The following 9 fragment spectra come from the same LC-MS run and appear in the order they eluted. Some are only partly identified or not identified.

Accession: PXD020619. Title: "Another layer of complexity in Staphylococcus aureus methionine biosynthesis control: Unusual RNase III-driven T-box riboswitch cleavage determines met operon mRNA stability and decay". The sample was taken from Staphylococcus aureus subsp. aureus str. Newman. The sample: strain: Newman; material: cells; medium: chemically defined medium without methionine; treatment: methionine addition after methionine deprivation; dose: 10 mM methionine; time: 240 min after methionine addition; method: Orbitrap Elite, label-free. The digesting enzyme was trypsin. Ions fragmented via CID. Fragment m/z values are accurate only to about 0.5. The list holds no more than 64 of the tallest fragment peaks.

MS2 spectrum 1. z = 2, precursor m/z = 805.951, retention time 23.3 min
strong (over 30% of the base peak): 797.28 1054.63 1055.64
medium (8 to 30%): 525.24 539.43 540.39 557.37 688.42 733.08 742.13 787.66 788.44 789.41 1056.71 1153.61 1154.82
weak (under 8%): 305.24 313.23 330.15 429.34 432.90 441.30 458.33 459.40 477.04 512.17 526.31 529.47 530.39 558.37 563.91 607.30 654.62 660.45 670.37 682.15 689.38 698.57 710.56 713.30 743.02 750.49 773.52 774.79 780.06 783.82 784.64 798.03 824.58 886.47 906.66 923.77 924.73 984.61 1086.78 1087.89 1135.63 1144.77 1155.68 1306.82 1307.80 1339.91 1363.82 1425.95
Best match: [Carbamidomethyl]-KSGKVPAVVYGYGTK (35%); else K[Carbamidomethyl]SGKVPAVVYGYGTK (15%); else KSGK[Carbamidomethyl]VPAVVYGYGTK (10%)
Precursor neutral mass: 1609.887 Da
Ion assignments (best match): y3 at 305.24; b3-NH3 at 313.23; b3 at 330.15; b4-NH3 at 441.30; b4 at 458.33; b4 isotope at 459.40; y5 at 525.24; y5 isotope at 526.31; a5 at 529.47; b5-H2O at 539.43; b5 at 557.37; b5 isotope at 558.37; y6-H2O at 670.37; y6 at 688.42; b14(2+) at 733.08; y7 at 787.66; p-H2O(2+) at 797.28; b8 at 824.58; y8 at 886.47; b9-NH3 at 906.66; b9 at 923.77; b9 isotope at 924.73; y10 at 1054.63; y10 isotope at 1055.64; b10 at 1086.78; b10 isotope at 1087.89; y11-H2O at 1135.63; y11 at 1153.61; b12 at 1306.82; b12 isotope at 1307.80; b13 at 1363.82; y14 at 1425.95

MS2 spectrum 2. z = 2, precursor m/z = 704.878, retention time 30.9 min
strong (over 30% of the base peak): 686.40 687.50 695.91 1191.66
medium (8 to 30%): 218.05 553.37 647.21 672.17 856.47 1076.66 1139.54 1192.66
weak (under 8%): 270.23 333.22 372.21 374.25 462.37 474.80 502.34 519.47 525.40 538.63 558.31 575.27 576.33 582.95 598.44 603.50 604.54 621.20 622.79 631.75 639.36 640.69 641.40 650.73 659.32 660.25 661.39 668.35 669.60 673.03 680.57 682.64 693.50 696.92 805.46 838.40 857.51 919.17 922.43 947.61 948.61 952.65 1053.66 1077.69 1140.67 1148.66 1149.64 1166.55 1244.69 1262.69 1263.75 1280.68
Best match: LRPGEPPTVEN[Deamidated]AK (99%)
Molecular formula: C61H101N17O21 | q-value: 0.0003 | Protein's organism: Staphylococcus aureus | Precursor neutral mass: 1407.741 Da
Ion assignments: y2 at 218.05; b2 at 270.23; y3 at 333.22; y4 at 462.37; a5 at 525.40; b5 at 553.37; p-H2O(2+) at 695.91; y8-H2O at 838.40; y8 at 856.47; y8 isotope at 857.51; b9 at 947.61; b9 isotope at 948.61; b10 at 1076.66; b10 isotope at 1077.69; y11 at 1139.54; y11 isotope at 1140.67; b11 at 1191.66; b11 isotope at 1192.66; b12-H2O at 1244.69; b12 at 1262.69; b12 isotope at 1263.75

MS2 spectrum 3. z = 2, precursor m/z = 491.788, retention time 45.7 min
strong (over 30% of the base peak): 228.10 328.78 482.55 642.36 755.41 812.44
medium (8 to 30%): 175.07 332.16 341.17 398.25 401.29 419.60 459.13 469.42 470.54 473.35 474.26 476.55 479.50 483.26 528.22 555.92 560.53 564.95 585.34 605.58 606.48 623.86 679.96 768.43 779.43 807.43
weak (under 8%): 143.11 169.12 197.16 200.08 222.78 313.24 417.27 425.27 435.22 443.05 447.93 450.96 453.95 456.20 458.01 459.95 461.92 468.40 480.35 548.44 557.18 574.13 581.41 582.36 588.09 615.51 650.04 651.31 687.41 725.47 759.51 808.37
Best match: [Carbamidomethyl]-IGIGGPVGAGK (65%)
Precursor neutral mass: 981.561 Da
Ion assignments: a1 at 143.11; a2 at 200.08; b2 at 228.10; a3 at 313.24; y4 at 332.16; b3 at 341.17; b4 at 398.25; p-H2O(2+) at 482.55; y6 at 528.22; y7 at 585.34; y8 at 642.36; b7 at 651.31; y9 at 755.41; b9 at 779.43; y10 at 812.44

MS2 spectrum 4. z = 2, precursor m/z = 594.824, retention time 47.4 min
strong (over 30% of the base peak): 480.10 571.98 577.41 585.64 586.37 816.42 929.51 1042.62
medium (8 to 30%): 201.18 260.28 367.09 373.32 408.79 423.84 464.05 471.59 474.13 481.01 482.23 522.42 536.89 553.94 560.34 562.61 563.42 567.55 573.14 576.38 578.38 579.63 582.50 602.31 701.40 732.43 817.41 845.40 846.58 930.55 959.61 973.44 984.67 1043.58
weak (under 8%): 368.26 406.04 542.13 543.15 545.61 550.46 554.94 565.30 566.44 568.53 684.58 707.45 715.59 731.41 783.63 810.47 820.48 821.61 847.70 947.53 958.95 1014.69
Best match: RM[Carbamidomethyl]EQVDLIK (30%); else [Carbamidomethyl]-RMEQVDLIK (20%); else RME[Carbamidomethyl]QVDLIK (20%)
Precursor neutral mass: 1187.633 Da
Ion assignments (best match): y2 at 260.28; y3 at 373.32; b6(2+) at 408.79; b3 at 474.13; p-H2O(2+) at 585.64; b4 at 602.31; b5 at 701.40; y6 at 715.59; b6 at 816.42; b6 isotope at 817.41; b7 at 929.51; b7 isotope at 930.55; b8 at 1042.62; b8 isotope at 1043.58

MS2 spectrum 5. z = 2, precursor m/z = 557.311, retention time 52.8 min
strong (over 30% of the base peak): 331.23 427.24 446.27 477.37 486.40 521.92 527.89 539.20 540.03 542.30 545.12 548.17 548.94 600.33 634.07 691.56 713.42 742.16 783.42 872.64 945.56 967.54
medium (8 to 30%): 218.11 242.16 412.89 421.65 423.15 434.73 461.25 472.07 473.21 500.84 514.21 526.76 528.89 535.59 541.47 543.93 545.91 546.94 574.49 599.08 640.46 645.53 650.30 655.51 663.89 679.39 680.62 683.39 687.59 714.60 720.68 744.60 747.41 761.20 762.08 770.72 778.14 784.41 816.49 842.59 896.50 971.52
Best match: unassigned
Precursor neutral mass: 1112.607 Da

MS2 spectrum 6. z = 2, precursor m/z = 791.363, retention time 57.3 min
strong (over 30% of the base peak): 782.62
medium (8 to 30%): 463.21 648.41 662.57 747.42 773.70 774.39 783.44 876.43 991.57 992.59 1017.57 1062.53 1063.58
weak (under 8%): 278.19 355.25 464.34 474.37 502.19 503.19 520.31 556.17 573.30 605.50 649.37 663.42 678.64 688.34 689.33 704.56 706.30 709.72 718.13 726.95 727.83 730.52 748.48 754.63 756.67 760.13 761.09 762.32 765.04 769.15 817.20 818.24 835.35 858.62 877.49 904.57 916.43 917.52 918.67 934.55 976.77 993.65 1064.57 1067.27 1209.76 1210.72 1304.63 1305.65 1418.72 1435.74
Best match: unassigned
Precursor neutral mass: 1580.711 Da

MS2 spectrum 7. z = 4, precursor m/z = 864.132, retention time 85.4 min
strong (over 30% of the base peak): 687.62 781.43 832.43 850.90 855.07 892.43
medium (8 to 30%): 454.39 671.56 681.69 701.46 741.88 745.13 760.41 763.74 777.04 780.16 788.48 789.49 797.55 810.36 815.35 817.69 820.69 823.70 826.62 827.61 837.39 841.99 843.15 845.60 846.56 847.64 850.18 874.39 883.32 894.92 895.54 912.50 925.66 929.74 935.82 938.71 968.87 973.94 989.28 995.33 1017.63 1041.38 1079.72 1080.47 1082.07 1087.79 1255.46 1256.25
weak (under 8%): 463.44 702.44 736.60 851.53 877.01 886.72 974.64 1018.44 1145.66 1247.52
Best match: QSDAFNDHFSKDALSHYFGSSGQHSSYFER with an M+2 precursor (95%)
Molecular formula: C152H207N43O51 | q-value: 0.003 | Protein's organism: Staphylococcus aureus | Precursor neutral mass: 3452.499 Da (M+2 peak)
Ion assignments: y7(2+) at 463.44; y18(3+) at 687.62; y5 at 701.46; y5 isotope at 702.44; b21(3+) at 781.43; y6 at 788.48; y6 isotope at 789.49; b15(2+) at 832.43; y15(2+) at 894.92; y16(2+) at 938.71; y27(3+) at 1041.38

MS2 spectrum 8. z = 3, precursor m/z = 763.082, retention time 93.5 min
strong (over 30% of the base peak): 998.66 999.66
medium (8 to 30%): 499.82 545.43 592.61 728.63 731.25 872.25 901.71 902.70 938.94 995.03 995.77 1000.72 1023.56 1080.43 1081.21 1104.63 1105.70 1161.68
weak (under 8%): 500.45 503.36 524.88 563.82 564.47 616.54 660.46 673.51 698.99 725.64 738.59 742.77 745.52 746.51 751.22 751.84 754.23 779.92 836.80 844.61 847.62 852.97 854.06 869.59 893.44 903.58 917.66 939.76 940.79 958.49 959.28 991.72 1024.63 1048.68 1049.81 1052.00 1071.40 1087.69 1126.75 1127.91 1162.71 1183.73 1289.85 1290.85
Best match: KNEMINNFIK[Carbamidomethyl]PGLADLAVSR (50%); else KNEM[Carbamidomethyl]INNFIKPGLADLAVSR (10%)
Precursor neutral mass: 2286.224 Da
Ion assignments (best match): y10(2+) at 499.82; b4 at 503.36; y5 at 545.43; y11(2+) at 592.61; b5 at 616.54; y6 at 660.46; y7 at 731.25; b15(2+) at 872.25; y9 at 901.71; y9 isotope at 902.70; b8 at 991.72; y10 at 998.66; y10 isotope at 999.66; y19(2+) at 1080.43; b9 at 1104.63; b9 isotope at 1105.70; y11 at 1183.73; b10 at 1289.85; b10 isotope at 1290.85

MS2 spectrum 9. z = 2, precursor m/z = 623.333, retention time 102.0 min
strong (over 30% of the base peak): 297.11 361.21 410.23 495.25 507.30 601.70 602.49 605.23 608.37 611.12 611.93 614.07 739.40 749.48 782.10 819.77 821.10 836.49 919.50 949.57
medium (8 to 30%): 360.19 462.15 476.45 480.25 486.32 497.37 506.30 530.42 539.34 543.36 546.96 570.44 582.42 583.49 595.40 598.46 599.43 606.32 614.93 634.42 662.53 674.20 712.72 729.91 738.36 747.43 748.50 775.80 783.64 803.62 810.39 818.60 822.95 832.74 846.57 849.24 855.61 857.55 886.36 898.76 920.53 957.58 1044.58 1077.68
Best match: [Delta:H(2)C(2)]-AAQLSEIFANR (85%)
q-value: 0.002 | Protein's organism: Staphylococcus aureus | Precursor neutral mass: 1244.651 Da
Ion assignments: b3 at 297.11; y3 at 360.19; b4 at 410.23; b5-NH3 at 480.25; b5 at 497.37; y4 at 507.30; y9(2+) at 539.34; b6-H2O at 608.37; p-H2O(2+) at 614.07; b7 at 739.40; y6 at 749.48; y7 at 836.49; b8 at 886.36; y8 at 949.57; b9 at 957.58; y9 at 1077.68